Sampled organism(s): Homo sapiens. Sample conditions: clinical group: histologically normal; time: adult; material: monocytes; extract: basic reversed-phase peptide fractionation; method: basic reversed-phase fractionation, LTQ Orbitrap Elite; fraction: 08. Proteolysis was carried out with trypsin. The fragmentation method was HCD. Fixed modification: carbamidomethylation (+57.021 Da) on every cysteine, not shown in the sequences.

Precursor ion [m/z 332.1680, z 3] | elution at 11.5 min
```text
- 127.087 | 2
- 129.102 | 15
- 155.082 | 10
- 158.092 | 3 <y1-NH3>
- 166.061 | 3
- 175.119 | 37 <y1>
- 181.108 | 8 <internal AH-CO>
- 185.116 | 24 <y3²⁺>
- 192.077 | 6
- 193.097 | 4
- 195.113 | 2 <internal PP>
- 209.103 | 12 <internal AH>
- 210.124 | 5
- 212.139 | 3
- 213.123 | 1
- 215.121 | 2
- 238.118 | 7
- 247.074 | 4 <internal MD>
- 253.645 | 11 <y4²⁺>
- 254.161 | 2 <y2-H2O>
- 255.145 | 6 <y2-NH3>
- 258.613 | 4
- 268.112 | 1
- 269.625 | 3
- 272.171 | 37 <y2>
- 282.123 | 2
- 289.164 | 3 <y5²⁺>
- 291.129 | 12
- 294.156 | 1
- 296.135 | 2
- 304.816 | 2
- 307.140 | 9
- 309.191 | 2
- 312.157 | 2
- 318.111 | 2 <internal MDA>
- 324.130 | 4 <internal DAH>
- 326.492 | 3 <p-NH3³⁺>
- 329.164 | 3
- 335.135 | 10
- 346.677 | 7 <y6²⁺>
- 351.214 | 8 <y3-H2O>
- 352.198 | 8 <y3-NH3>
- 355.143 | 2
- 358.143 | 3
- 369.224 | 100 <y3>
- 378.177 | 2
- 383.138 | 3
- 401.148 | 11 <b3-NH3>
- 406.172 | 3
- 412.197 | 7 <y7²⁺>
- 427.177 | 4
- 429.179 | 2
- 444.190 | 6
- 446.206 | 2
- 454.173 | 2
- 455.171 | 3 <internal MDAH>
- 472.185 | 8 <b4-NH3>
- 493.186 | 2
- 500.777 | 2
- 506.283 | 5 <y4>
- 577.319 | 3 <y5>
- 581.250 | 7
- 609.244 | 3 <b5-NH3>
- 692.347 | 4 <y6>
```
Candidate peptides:
- [Carbamyl]-KMDAHPPR	0.99
PTMs: carbamylation on the N-terminus; Elemental formula: C41H67N15O12S; Calculated mass: 993.4814 Da; Precursor mass error: +0.7 ppm; Bond coverage: 7 of 7; Precursor neutral mass: 993.482 Da